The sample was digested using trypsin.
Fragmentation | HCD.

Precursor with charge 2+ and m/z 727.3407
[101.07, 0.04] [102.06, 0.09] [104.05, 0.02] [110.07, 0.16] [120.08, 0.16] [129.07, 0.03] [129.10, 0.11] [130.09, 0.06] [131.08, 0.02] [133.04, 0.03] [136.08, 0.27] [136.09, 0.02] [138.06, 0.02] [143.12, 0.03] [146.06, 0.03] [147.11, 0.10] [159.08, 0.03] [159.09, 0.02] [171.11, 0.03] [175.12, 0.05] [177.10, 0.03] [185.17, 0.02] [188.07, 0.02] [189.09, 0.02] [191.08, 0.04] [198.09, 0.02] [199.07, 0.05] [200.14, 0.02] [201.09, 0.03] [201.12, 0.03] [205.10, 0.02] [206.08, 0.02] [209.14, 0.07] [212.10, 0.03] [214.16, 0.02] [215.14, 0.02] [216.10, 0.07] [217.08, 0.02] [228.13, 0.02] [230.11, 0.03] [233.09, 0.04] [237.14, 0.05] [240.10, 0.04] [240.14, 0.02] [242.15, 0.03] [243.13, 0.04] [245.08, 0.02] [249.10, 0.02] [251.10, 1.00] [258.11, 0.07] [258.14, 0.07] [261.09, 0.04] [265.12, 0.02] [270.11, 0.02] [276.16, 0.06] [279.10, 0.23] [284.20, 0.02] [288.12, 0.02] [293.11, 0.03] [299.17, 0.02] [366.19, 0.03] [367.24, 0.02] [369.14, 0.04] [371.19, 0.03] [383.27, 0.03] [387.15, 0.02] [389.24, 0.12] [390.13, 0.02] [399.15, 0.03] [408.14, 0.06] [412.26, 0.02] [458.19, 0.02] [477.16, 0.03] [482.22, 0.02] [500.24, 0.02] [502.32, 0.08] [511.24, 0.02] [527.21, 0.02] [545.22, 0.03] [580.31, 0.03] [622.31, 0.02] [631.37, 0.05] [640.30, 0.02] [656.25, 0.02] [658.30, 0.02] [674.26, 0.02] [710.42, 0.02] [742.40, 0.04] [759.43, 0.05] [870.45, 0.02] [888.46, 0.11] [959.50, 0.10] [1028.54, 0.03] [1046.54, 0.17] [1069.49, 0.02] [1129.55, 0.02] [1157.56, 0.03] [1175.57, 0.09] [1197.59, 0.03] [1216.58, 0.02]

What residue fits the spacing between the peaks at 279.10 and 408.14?
That is a gap of 129.04, so it matches glutamate (E) (residue mass 129.04).

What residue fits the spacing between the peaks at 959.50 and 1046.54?
The distance between the peaks is 87.04, which fits the residue mass of serine (S), 87.03.

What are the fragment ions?
y1 +K: 147.11
y2 +E: 276.16
y3 +L: 389.24
y4 +L: 502.32
y5 +E: 631.37
y6 +Q: 759.43
y7 +E: 888.46
y8 +A: 959.50
y9 +S: 1046.54
y10 +E: 1175.57
b2 +DY: 279.10
b3 +E: 408.14
y1-H2O: 129.10
y1-NH3: 130.09
y2-H2O: 258.14
y6-NH3: 742.40
y7-H2O: 870.45
y10-H2O: 1157.56
b2-H2O: 261.09
b3-H2O: 390.13
b4-H2O: 477.16
a2: 251.10
int(SA-CO): 131.08
int(SA): 159.08
int(ES-CO): 189.09
int(ES-H2O): 199.07
int(AE): 201.09
int(EL-CO): 215.14
int(ES): 217.08
int(EQ-CO): 230.11
int(EQ-H2O): 240.10
int(EL): 243.13
int(EQ): 258.11
int(YE-CO): 265.12
int(ESA-H2O): 270.11
int(ESA): 288.12
int(YE): 293.11
int(EQE-H2O): 369.14
int(QEL): 371.19
int(EQE): 387.15
int(AEQE): 458.19
int(EQEL): 500.24
immonium Q: 101.07
immonium E: 102.06
immonium Y: 136.08

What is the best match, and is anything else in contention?
DYESAEQELLEK, 0.99

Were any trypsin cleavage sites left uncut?
Zero.

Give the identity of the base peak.
m/z 251.10 represents a2, namely the first 2 residues (DY), charge 1+, minus CO.

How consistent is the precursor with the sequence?
The calculated m/z equals 727.3383; accordingly, the error equals +3.3 ppm.

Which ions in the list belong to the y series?
y1, y2, y3, y4, y5, y6, y7, y8, y9 and y10.